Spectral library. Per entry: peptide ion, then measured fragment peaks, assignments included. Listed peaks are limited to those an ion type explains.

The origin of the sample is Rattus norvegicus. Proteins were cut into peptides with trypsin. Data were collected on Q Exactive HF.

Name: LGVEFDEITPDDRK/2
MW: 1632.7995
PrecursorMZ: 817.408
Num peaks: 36
120.081 33 immonium F
129.102 55 y1-H2O
147.113 17 y1
157.097 17 internal-GV
171.112 30 b2
201.123 9 internal-VE-CO
215.139 28 internal-IT
225.121 9 internal-EI-H2O
229.118 20 internal-VE
243.134 14 internal-EI
245.076 12 internal-DE
270.180 41 b3
286.139 31 internal-GVE
303.213 41 y2
371.228 15 a4
374.132 10 internal-EFD-H2O
392.145 16 internal-EFD
399.224 23 b4
418.240 56 y3
613.297 10 y5-NH3
618.295 9 y10++
630.319 100 y5
661.315 11 b6
682.818 9 y11++
713.352 10 y6-H2O
731.368 98 y6
760.859 9 y13++
790.359 12 b7
808.404 9 precursor-H2O++
844.452 49 y7
973.494 55 y8
1070.519 9 y9-H2O
1088.519 76 y9
1217.568 9 y10-H2O
1235.592 69 y10
1364.628 32 y11
Confidence in the match: very high, 99%

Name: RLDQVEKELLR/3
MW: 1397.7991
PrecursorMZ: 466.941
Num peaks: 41
101.071 5 immonium Q
102.055 30 immonium E
112.087 6 immonium R-NH3
157.108 4 y1-H2O
158.092 5 y1-NH3
175.119 38 y1
253.166 2 b2-NH3
257.142 9 b4++
270.193 3 b2
271.177 7 y2-NH3
288.203 14 y2
321.204 8 y5-NH3++
329.715 12 y5++
368.193 3 b3-NH3
385.219 61 b3
401.287 37 y3
460.937 14 precursor-H2O+++
461.268 18 precursor-NH3+++
485.283 5 a4
490.763 8 b8-H2O++
496.251 6 b4-NH3
498.795 4 y8-H2O++
499.291 9 y8-NH3++
507.799 3 y8++
512.318 8 y4-H2O
513.277 100 b4
530.329 87 y4
556.310 2 b9++
584.350 26 a5
595.324 5 b5-NH3
612.345 32 b5
621.861 2 y10++
641.396 4 y5-NH3
658.423 58 y5
713.394 17 a6
724.365 4 b6-NH3
741.389 32 b6
769.460 8 y6-H2O
787.465 46 y6
869.490 5 b7
886.534 5 y7
Confidence in the match: very high, 99%

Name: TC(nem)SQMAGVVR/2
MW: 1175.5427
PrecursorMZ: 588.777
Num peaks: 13
84.045 30 immonium Q-NH3
101.071 46 immonium Q
175.119 55 y1
228.134 34 internal-AGV
257.159 16 y2-NH3
274.186 37 y2
302.116 74 a2
330.110 40 b2
430.278 28 y4
501.317 43 y5
632.355 56 y6
760.418 25 y7
847.445 100 y8
Confidence in the match: very high, 99%